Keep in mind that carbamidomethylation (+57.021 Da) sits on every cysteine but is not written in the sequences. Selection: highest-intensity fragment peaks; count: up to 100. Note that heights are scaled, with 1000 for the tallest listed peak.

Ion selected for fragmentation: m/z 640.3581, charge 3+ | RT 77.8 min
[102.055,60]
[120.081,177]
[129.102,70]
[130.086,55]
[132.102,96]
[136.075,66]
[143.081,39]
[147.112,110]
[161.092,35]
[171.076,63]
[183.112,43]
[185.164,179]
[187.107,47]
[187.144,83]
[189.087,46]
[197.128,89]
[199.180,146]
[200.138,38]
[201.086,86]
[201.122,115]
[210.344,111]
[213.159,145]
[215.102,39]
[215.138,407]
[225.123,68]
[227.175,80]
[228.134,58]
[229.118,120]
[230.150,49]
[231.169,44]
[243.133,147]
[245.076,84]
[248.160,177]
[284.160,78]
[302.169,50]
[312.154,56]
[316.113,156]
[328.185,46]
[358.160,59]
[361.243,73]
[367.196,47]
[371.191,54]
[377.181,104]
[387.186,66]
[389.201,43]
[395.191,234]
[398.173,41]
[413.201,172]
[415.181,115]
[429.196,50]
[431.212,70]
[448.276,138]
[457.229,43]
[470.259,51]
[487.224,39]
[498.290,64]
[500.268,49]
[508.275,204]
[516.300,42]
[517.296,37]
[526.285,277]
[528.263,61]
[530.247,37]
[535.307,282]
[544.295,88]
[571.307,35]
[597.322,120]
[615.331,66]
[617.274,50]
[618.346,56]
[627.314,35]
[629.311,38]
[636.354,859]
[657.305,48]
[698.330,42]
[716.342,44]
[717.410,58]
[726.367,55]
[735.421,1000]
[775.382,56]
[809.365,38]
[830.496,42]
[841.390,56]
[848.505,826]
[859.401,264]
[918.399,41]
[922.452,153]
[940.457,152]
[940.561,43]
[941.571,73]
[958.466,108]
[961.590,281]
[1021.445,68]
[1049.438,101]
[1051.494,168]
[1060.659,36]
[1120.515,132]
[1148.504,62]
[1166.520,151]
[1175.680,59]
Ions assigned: [(102.055, "a1"), (129.102, "y1-H2O"), (130.086, "y1-NH3"), (147.112, "y1"), (161.092, "int. ST-CO"), (171.076, "int. ST-H2O"), (183.112, "int. LS-H2O"), (185.164, "int. VI-CO"), (187.107, "int. DV-CO"), (189.087, "int. ST"), (199.180, "int. II-CO"), (201.086, "int. AE"), (201.122, "int. LS"), (213.159, "int. VI"), (215.102, "int. DV"), (215.138, "a2"), (225.123, "b2-H2O"), (227.175, "int. II"), (230.150, "y2-H2O"), (243.133, "b2"), (245.076, "int. ED"), (248.160, "y2"), (302.169, "a3"), (312.154, "b3-H2O"), (316.113, "int. AED"), (328.185, "int. DVI"), (361.243, "y3"), (389.201, "int. TSSL"), (413.201, "b4-H2O"), (415.181, "int. AEDV"), (429.196, "int. IAED"), (431.212, "b4"), (448.276, "y4"), (457.229, "int. EDVI"), (516.300, "a5"), (517.296, "y5-H2O"), (526.285, "b5-H2O"), (535.307, "y5"), (544.295, "b5"), (597.322, "b6-H2O"), (615.331, "b6"), (618.346, "y6-H2O"), (636.354, "y6"), (717.410, "y7-H2O"), (726.367, "b7-H2O"), (735.421, "y7"), (830.496, "y8-H2O"), (841.390, "b8-H2O"), (848.505, "y8"), (859.401, "b8"), (940.457, "b9-H2O"), (958.466, "b9"), (961.590, "y9"), (1060.659, "y10"), (1175.680, "y11")]
ID: ELSTIAEDVIIVTSSLTK (very strong, 99%)
Modified residues: none
Elemental formula: C84H147N19O31
Calculated mass: 1918.0510 Da
Mass error: +0.7 ppm
Bond coverage: 15 of 17
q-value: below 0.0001
Order not shown by the fragments: E1-L2, S3-T4

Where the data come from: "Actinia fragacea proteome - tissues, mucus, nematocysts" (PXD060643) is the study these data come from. Species sampled: Actinia fragacea. Recorded for this sample: material: nematocysts; extract: SDT buffer protein extract, trypsin digest. Protease: trypsin. Run on Q Exactive HF.